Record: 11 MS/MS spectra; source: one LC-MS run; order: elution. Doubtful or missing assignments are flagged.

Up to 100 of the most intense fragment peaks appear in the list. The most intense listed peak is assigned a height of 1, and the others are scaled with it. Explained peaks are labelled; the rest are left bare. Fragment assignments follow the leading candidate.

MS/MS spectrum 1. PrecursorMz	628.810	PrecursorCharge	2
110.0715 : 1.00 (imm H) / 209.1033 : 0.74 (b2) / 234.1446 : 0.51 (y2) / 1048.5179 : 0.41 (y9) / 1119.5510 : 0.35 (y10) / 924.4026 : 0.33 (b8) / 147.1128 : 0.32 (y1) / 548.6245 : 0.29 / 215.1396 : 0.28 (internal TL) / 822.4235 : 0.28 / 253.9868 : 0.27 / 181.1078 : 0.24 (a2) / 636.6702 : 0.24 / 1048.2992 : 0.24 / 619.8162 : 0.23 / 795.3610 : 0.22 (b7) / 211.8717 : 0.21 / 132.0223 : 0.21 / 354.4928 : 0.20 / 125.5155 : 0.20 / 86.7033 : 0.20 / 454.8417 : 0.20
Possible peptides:
- HAQETLDEVSK (prob. 99%)
Molecular formula: C52H85N15O21; Share of listed intensity explained: 61%

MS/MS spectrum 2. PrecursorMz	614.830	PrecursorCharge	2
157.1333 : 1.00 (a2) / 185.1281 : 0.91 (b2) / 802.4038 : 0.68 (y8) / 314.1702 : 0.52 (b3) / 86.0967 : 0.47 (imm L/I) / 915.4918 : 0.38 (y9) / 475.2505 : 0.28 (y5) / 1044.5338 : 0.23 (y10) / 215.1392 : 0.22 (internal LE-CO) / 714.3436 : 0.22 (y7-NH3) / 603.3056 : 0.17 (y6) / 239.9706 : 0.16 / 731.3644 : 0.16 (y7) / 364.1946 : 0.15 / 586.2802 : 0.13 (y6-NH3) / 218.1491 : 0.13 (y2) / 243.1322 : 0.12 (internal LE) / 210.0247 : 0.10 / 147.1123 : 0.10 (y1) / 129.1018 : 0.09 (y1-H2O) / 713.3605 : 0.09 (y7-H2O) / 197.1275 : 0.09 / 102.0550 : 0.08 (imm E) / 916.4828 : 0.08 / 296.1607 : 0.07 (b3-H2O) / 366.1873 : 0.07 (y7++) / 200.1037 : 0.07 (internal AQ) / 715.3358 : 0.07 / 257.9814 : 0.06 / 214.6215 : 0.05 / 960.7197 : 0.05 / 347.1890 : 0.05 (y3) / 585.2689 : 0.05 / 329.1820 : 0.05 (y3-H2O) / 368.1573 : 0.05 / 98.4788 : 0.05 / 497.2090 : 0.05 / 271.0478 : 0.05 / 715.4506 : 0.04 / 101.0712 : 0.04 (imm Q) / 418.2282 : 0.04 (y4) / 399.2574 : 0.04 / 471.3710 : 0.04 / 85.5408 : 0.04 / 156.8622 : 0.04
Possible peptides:
- ALEIAQQGAEAK (prob. 99%)
Molecular formula: C52H89N15O19; Share of listed intensity explained: 84%

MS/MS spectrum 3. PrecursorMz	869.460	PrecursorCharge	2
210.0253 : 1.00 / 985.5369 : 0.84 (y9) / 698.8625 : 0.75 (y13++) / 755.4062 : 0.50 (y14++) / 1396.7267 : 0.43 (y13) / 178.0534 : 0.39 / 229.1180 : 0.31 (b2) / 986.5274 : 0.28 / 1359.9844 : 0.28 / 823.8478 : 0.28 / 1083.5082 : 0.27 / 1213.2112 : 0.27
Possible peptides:
- DLLPENAPDAATQKVR (prob. 60%)
- anything else (prob. 40%)

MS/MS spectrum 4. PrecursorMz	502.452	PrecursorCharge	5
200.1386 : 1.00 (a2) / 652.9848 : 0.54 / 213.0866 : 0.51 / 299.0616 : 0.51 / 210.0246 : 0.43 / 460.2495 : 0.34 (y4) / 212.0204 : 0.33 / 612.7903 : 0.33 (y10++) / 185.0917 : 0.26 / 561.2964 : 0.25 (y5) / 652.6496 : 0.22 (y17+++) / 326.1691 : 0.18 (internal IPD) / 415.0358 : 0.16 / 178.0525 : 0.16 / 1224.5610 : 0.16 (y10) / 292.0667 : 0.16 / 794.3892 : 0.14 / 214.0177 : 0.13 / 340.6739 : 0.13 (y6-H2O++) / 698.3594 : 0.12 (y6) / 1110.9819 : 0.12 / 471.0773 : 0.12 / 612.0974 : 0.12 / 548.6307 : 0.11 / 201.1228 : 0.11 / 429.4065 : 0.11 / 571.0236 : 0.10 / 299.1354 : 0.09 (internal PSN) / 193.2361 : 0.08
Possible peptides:
- NIPDLPSNASKFPHEYHTPTSR (prob. 60%)
- anything else (prob. 40%)

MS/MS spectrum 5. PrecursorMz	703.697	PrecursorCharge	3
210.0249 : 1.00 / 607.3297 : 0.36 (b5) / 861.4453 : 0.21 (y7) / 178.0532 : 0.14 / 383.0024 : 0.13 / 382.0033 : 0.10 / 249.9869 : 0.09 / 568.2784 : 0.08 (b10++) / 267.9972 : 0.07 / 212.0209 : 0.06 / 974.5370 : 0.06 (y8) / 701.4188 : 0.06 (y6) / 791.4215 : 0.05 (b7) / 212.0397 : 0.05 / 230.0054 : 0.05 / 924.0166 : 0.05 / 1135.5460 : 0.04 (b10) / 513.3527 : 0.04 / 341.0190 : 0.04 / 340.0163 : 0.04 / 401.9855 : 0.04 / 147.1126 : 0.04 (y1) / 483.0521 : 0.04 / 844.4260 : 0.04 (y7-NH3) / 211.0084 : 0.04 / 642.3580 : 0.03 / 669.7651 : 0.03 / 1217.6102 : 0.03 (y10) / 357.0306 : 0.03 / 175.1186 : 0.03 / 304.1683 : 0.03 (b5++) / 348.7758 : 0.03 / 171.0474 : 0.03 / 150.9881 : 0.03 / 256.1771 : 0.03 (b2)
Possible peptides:
- VRHVDPSTNELC(cam)NLDLVK (prob. 90%)
Molecular formula: C89H149N27O30S; Share of listed intensity explained: 32%

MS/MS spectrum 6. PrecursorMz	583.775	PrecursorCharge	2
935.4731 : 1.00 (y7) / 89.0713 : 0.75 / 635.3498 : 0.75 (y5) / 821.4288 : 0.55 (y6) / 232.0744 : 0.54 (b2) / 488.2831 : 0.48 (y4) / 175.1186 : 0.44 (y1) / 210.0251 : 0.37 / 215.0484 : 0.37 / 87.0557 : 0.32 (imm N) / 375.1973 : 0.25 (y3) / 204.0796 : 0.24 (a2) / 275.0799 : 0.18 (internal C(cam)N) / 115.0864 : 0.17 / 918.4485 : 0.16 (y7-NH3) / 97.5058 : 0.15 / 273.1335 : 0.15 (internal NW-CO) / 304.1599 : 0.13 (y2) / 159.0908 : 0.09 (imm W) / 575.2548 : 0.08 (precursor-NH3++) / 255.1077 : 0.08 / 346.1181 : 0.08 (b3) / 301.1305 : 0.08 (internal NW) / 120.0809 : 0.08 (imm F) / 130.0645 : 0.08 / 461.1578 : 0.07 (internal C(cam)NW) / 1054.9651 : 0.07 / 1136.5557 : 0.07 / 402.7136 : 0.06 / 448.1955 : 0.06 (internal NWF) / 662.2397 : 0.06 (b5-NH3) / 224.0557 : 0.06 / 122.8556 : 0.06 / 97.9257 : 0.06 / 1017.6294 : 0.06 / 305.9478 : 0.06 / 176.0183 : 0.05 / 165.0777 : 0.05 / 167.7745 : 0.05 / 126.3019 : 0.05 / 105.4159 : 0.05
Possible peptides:
- AC(cam)NWFLAER (prob. 99%)
Molecular formula: C52H75N15O14S; Share of listed intensity explained: 68%

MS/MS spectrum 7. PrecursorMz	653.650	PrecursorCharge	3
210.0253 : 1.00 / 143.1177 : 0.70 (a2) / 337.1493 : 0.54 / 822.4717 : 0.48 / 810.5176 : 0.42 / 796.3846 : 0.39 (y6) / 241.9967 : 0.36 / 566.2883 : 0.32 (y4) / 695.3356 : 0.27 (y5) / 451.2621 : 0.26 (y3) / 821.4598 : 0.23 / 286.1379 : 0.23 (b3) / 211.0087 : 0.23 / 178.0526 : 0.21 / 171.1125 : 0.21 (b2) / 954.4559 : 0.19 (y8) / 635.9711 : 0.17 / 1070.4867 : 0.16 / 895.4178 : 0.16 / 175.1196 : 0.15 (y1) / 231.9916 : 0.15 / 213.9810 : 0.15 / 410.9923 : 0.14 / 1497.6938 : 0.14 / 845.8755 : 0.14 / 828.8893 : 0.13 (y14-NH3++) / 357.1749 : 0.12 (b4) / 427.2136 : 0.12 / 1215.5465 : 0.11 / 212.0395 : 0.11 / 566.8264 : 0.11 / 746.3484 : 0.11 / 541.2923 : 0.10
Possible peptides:
- GIDALKEYDSATEDIYR (prob. 99%)
Molecular formula: C85H131N21O32; Share of listed intensity explained: 36%

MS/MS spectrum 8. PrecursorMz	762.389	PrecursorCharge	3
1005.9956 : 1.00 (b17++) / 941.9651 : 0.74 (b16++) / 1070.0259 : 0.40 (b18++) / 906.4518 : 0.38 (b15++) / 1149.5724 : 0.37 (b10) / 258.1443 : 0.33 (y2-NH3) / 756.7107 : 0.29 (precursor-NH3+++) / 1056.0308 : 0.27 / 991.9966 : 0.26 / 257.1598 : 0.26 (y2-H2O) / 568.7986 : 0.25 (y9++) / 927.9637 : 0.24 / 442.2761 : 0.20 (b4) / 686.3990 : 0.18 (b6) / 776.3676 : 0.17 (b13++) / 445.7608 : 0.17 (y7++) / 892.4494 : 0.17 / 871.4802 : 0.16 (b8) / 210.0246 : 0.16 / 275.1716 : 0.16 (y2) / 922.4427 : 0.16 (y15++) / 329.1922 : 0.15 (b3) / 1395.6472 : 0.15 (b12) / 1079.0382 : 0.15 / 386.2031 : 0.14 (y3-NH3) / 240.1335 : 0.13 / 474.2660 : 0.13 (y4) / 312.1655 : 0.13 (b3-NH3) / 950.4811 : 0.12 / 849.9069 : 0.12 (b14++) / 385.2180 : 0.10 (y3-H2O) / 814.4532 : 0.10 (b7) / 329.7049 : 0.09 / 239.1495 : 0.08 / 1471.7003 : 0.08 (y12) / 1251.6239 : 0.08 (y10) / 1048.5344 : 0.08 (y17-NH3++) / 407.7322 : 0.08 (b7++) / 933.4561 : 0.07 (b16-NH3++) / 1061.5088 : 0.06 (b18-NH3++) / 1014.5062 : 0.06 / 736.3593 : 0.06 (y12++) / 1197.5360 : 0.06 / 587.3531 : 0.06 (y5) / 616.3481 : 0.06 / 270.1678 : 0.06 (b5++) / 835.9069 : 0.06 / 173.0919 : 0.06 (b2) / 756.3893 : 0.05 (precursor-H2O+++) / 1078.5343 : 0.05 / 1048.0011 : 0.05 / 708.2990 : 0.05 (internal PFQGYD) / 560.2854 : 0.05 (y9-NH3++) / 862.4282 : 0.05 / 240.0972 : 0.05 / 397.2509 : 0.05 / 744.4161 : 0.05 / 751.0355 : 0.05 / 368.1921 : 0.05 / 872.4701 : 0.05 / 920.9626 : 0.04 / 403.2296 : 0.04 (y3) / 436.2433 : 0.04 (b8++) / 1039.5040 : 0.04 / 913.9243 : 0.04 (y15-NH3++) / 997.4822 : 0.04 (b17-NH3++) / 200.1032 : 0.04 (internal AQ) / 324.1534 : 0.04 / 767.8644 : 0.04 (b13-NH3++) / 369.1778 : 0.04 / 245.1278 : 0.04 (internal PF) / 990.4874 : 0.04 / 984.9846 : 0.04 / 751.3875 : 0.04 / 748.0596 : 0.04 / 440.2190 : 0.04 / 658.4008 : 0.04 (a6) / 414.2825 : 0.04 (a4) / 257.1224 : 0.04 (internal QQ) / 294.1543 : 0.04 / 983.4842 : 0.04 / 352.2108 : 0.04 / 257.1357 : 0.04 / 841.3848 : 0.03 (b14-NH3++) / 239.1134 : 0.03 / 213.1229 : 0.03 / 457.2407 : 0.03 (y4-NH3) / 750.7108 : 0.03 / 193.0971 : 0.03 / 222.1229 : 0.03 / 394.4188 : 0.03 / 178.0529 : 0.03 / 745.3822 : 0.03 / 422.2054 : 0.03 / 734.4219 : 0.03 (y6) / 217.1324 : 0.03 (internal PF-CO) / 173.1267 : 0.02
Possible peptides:
- ATRIPFQGYDMDRFLAQQK (prob. 99%)
Molecular formula: C102H157N29O29S; Share of listed intensity explained: 70%

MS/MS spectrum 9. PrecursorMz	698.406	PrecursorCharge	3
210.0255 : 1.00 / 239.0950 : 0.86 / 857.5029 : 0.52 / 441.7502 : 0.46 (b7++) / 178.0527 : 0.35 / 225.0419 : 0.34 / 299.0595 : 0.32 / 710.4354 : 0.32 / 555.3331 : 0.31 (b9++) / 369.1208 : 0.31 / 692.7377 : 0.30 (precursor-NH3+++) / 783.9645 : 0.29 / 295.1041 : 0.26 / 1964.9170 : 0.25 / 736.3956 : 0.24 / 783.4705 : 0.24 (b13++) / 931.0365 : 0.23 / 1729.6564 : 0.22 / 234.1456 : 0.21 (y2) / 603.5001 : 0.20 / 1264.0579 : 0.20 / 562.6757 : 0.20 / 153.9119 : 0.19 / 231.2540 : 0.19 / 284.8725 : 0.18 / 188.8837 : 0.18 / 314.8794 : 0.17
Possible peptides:
- RQVVRQDVKPLVFFFSK (prob. 90%)
Molecular formula: C99H157N27O23; Share of listed intensity explained: 18%; Source protein: Transketolase-like pyrimidine-binding domain-containing protein (ECC02_003655, A0A7J6YAD1); Location: 825-841

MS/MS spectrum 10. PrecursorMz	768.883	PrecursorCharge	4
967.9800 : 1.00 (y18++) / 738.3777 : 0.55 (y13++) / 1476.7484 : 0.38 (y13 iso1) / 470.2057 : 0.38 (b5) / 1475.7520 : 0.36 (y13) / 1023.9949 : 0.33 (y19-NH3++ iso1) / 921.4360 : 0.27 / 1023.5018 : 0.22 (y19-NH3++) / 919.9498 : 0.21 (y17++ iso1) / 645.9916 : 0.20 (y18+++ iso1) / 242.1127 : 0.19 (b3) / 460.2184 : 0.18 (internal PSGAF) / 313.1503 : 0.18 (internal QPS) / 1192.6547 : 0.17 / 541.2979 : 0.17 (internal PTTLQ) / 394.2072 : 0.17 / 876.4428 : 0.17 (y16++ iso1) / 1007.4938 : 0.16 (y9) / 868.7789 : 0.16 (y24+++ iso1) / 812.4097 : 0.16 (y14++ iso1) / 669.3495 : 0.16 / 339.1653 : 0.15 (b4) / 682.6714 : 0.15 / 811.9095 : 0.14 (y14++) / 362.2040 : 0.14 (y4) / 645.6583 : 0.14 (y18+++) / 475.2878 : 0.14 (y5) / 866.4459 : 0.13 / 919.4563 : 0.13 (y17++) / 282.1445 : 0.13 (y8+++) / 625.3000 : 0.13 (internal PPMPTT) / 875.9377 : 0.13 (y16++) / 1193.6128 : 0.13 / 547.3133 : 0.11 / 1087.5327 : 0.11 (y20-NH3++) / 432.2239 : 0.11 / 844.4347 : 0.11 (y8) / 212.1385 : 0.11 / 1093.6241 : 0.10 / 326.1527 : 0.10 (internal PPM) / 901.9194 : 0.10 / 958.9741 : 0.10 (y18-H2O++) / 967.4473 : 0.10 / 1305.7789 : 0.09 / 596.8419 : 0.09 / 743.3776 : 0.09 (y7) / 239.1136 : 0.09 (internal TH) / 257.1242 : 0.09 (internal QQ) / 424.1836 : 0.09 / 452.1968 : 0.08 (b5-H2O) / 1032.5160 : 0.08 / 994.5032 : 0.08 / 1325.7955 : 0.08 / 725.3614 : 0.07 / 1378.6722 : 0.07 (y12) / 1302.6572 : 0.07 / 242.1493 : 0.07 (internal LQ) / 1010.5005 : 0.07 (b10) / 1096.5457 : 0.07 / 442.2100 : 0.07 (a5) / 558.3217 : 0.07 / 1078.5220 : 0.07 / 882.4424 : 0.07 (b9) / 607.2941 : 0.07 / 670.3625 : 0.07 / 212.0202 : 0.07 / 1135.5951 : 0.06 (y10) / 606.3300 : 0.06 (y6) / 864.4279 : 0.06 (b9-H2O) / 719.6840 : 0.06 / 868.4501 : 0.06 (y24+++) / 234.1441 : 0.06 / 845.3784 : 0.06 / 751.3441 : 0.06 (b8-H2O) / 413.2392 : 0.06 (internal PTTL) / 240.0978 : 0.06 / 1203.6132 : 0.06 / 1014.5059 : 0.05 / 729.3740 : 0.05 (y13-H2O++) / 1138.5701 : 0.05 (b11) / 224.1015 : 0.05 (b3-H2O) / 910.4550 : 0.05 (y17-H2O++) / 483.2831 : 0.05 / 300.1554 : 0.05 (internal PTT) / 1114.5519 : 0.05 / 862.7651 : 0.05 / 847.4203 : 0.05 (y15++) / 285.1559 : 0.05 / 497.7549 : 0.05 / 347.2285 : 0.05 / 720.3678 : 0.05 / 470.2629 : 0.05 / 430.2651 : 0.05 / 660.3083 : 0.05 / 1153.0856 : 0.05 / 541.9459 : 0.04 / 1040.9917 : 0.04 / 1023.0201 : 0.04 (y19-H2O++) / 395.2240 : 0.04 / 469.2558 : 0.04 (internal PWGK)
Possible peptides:
- SGPPMPTTLQQPSGAFPWGKYTHMLGGTK (prob. 99%)
Molecular formula: C139H210N36O39S2; Share of listed intensity explained: 68%

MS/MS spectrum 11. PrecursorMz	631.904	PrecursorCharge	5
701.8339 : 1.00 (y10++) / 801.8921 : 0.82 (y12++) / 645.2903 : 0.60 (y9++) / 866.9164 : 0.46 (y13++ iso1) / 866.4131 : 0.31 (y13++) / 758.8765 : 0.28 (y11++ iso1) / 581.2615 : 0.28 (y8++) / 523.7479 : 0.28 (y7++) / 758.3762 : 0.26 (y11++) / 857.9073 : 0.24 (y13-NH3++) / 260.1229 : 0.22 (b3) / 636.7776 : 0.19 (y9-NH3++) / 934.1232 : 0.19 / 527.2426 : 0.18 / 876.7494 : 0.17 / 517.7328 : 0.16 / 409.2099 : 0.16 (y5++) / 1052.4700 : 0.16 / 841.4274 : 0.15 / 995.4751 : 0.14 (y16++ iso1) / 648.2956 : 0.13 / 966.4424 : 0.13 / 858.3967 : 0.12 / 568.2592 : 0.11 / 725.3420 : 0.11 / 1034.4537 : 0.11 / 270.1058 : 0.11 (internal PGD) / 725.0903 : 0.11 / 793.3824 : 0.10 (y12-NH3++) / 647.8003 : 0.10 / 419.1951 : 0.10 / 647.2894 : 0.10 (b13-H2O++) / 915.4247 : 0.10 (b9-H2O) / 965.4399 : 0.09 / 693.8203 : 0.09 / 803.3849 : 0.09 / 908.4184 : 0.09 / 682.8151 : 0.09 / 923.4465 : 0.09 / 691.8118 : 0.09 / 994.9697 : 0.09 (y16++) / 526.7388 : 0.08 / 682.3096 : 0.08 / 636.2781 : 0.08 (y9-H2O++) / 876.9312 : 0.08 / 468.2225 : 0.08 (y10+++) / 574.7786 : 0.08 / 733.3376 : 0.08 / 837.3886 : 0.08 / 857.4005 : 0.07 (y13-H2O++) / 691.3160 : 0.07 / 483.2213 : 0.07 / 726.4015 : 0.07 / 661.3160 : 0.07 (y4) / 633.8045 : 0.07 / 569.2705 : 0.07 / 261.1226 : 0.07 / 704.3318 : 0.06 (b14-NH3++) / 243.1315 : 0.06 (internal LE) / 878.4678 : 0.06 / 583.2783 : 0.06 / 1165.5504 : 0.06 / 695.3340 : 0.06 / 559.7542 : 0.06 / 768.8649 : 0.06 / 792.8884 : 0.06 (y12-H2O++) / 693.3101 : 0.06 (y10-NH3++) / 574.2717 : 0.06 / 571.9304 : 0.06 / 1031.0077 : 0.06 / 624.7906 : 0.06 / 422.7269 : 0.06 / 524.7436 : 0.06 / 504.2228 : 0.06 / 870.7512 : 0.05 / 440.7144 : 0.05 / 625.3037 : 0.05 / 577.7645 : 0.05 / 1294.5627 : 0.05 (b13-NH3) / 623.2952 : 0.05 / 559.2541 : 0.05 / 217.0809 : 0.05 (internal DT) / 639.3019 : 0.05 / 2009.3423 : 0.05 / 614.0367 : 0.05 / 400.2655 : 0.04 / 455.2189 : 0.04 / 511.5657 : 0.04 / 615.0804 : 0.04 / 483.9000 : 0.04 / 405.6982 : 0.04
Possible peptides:
- SATPGDTRFYAGSLESILQDNDRHYWR (prob. 90%)
Molecular formula: C138H203N41O45; Share of listed intensity explained: 56%

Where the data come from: The study's record names Leishmania tarentolae and Trypanosoma cruzi cruzi. Proteins precipitated in cold ammonium acetate/methanol, digested with trypsin, analysed by nanoLC-MS/MS on a Q Exactive Plus with EASY-nanoLC 1000, label-free. The peptides come from proteins digested with trypsin.